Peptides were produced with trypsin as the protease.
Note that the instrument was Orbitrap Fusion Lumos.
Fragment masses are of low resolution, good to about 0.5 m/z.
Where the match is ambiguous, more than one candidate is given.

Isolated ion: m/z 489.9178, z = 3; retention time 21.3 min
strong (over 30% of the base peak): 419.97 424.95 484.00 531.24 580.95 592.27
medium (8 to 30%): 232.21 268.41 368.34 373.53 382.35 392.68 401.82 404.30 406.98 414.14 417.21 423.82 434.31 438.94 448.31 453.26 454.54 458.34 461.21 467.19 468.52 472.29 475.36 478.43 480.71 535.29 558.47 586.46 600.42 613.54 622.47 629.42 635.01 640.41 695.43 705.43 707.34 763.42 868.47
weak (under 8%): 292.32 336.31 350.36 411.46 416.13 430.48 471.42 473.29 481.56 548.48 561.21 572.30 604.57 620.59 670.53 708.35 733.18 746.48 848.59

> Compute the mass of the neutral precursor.
Multiplying (m/z − 1.00728) by 3 gives a neutral mass of 1466.732 Da.

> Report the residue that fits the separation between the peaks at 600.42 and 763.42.
Delta = 163.00; match: tyrosine (Y) (residue mass 163.06).

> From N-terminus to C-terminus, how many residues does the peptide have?
13 residues in total.

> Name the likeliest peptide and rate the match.
1) KRPAM[Oxidation]YIGSTDGR - 98%

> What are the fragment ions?
- 232.21: y2
- 382.35: b3
- 438.94: b7++
- 448.31: y4
- 458.34: b8-H2O++
- 484.00: precursor-H2O+++
- 535.29: y5
- 592.27: y6 or y11++
- 600.42: b5
- 670.53: y12++
- 705.43: y7
- 746.48: b6-NH3
- 763.42: b6
- 868.47: y8